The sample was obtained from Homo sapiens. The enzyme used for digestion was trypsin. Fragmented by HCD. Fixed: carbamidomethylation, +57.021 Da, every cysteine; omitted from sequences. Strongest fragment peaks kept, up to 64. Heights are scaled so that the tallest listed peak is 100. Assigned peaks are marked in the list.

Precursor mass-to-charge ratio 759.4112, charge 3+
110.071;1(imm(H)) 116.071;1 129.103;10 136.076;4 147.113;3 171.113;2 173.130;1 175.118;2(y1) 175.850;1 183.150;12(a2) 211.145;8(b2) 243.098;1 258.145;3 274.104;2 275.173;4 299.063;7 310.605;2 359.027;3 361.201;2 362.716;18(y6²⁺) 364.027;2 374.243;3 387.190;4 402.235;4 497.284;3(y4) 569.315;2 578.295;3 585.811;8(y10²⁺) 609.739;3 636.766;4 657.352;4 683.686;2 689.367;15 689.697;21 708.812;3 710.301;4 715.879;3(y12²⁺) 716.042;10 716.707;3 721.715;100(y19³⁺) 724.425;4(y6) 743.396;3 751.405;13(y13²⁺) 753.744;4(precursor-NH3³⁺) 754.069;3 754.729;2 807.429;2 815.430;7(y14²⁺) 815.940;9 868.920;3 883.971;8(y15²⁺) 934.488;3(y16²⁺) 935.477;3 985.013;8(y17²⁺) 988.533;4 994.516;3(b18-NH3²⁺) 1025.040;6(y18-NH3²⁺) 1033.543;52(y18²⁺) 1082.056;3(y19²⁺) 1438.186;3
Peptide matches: {"IPPTTHQALFPPHDARPQPR": "99%"}
Calculated monoisotopic mass: 2275.1974 Da
Precursor error: +6.3 ppm
Measured neutral mass: 2275.212 Da
Residues the ladder does not order: L9-F10, P11-D14, A15-R16, P17-P19